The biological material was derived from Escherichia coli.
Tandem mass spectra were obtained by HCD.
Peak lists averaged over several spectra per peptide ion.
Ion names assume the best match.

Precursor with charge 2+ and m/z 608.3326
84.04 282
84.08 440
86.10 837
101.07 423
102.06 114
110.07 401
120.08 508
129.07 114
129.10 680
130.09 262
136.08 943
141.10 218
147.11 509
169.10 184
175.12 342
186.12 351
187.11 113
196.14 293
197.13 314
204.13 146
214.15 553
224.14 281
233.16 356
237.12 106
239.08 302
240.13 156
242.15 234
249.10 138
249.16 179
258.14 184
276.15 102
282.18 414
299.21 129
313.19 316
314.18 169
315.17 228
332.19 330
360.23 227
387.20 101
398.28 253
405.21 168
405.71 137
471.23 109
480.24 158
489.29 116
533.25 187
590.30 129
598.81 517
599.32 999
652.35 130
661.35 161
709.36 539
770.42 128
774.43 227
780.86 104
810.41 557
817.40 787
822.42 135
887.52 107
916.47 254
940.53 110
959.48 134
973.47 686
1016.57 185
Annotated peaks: parent-H2O++ at 599.32, immonium L/I at 86.10, y1-H2O at 129.10, y1 at 147.11, immonium K-NH3 at 84.08, a1 at 101.07, immonium E-H2O at 84.04, y1-NH3 at 130.09, y3-H2O at 315.17, y7 at 774.43, y5 at 533.25, y9 at 1016.57, y2-H2O at 258.14, y6 at 661.35, immonium E at 102.06, y8 at 887.52, y2 at 276.15
Best match: QAEILKAEGEK
Confidence: very likely
Could also be: none found
Mods: none; Theoretical neutral mass: 1214.6507 Da; Share of listed intensity explained: 31%; Backbone bonds with an ion: 7 of 10; Stretches of unproven order: Q1-A2, A7-G9